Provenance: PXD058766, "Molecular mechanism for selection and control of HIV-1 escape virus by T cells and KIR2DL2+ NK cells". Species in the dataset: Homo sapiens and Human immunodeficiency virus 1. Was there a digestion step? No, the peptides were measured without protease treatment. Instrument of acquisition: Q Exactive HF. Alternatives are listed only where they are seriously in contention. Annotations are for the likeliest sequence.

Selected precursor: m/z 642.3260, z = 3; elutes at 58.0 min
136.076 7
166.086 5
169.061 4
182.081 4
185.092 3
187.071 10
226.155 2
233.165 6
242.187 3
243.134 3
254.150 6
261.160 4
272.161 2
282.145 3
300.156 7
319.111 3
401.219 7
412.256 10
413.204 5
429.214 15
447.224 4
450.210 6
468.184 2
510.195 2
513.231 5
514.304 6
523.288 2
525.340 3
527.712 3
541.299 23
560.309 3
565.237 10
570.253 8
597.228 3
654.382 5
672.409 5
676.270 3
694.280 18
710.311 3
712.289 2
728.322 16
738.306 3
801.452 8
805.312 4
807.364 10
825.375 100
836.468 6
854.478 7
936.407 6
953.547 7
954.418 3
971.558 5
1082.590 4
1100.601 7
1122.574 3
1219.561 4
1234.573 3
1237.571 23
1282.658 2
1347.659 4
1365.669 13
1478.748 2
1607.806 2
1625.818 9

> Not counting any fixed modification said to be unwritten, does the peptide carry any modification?
No, none.

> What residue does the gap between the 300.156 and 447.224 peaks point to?
The spacing comes out at 147.068. That corresponds to phenylalanine (F), residue mass 147.068.

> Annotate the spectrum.
- y4, 513.231
- y5 +G, 570.253
- y7 +SA, 728.322
- y8 +P, 825.375
- y9 +E, 954.418
- y12 +PSV, 1237.571
- y13 +K, 1365.669
- y14 +I, 1478.748
- y15 +F, 1625.818
- b2 +EG, 187.071
- b3 +I, 300.156
- b4 +F, 447.224
- b5 +I, 560.309
- b9, 971.558
- b10 +E, 1100.601
- y2-H2O, 243.134
- y7-H2O, 710.311
- y8-H2O, 807.364
- y9-H2O, 936.407
- y12-H2O, 1219.561
- y13-H2O, 1347.659
- y15-H2O, 1607.806
- b2-H2O, 169.061
- b3-H2O, 282.145
- b4-H2O, 429.214
- b8-H2O, 854.478
- b9-H2O, 953.547
- b10-H2O, 1082.590
- a3, 272.161
- int PS, 185.092
- int KP, 226.155
- int IF-CO, 233.165
- int IK, 242.187
- int IF, 261.160
- int KPSV, 412.256
- int PSVE, 413.204
- int PSAGH, 450.210
- int PSAGHD, 565.237

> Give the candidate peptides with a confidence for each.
{"EGIFIKPSVEPSAGHDEL": 0.99}

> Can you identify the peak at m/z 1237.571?
Peak at m/z 1237.571, assigned y12: the last 12 residues (PSVEPSAGHDEL), charge 1+.

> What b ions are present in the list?
b2, b3, b4, b5, b9 and b10.

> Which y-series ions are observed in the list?
y4, y5, y7, y8, y9, y12, y13, y14 and y15.

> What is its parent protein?
Stromal cell-derived factor 2-like protein 1 (SDF2L1, Q9HCN8, Homo sapiens), residues 204 to 221.